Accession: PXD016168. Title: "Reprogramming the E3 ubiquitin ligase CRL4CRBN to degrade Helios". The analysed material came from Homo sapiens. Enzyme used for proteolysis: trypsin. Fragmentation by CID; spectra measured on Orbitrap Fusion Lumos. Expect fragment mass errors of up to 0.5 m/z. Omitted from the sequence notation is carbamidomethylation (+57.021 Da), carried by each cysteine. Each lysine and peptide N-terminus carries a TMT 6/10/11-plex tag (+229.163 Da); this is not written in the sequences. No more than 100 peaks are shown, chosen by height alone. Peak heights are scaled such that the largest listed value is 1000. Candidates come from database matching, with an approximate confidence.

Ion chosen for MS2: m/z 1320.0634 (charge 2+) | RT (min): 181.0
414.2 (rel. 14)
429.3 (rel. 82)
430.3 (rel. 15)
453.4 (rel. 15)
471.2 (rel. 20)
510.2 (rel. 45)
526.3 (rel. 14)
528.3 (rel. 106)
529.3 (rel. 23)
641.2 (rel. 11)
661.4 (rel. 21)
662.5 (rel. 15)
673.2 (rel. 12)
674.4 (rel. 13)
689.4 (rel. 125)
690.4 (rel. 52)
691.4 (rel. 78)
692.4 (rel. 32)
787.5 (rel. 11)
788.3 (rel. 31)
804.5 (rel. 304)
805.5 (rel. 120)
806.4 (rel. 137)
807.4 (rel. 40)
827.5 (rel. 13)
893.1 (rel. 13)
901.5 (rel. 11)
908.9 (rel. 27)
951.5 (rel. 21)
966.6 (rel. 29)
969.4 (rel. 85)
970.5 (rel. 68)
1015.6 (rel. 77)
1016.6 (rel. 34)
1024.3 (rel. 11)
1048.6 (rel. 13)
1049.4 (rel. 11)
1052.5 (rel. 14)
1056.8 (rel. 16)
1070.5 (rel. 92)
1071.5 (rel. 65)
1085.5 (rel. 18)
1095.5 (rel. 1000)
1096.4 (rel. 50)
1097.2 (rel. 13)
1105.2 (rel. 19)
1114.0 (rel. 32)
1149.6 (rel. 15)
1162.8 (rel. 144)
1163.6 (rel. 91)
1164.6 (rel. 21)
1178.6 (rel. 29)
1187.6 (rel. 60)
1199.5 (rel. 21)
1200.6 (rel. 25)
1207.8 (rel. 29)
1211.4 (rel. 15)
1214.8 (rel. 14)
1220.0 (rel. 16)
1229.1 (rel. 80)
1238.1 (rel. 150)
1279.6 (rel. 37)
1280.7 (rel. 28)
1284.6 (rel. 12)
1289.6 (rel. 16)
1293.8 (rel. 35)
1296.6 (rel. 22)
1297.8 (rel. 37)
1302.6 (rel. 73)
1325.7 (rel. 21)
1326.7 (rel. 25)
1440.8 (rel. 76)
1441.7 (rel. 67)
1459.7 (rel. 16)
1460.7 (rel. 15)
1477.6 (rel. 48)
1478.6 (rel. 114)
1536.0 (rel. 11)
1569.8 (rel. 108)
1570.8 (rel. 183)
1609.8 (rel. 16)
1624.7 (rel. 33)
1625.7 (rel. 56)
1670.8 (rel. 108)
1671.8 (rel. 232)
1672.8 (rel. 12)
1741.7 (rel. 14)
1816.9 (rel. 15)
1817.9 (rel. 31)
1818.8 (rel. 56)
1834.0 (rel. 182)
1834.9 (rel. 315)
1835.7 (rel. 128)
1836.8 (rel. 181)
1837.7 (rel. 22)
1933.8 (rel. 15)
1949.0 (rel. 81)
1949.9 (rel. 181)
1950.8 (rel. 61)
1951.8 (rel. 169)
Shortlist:
- AQPYDPNFYDETYDYGGFTM(ox) - firm
Chemical formula: C118[13C]4H160N23[15N]O40S
Precursor error: +2.8 ppm
Explained intensity: 41%
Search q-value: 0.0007
From protein: Heterogeneous nuclear ribonucleoprotein K (HNRNPK, P61978)
Termini: one end was not made by the enzyme
Order not shown by the fragments: A1-Q2, P3-Y4, P6-N7, F18-M20
Peak labels:
ion	m/z
y(3)	414.2
y(4)	471.2
y(5)	528.3
y(6)	691.4
y(7)	806.4
y(8)	969.4
y(9)	1070.5
y(10)	1199.5
y(12)	1477.6
y(13)	1624.7
b(2)	429.3
b(4)	689.4
b(5)	804.5
b(7)	1015.6
b(8)	1162.8
b(9)	1325.7
b(10)	1440.8
b(11)	1569.8
b(12)	1670.8
b(13)	1834.0
b(14)	1949.0
y(5)-H2O	510.2
y(7)-H2O	788.3
y(8)-H2O	951.5
y(11)-H2O	1296.6
y(15)-H2O	1817.9
y(15)-NH3	1818.8
a(4)	661.4
a(9)	1297.8
b(2) isotope	430.3
y(5) isotope	529.3
b(4) isotope	690.4
y(6) isotope	692.4
b(5) isotope	805.5
y(7) isotope	807.4
b(7) isotope	1016.6
y(9) isotope	1071.5
b(8) isotope	1163.6
b(10) isotope	1441.7